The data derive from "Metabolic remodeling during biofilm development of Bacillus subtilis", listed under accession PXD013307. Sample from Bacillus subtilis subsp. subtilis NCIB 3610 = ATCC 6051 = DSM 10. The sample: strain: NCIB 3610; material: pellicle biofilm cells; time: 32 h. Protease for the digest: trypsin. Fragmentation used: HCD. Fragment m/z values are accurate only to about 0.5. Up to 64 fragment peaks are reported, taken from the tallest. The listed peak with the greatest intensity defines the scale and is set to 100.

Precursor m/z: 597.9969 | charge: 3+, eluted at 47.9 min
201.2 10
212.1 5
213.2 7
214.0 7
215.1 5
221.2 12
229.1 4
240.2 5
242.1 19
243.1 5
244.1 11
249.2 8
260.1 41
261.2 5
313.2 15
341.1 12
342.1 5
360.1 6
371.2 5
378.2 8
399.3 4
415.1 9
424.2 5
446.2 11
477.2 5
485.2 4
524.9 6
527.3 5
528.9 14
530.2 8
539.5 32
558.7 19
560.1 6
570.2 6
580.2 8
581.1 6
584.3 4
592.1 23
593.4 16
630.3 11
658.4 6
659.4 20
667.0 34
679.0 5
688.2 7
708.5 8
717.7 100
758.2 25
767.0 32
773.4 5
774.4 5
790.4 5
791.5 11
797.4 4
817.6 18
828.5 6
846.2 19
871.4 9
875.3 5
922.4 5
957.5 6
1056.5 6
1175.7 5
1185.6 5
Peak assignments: none made
Top candidate: no reliable match
Precursor neutral mass: 1790.969 Da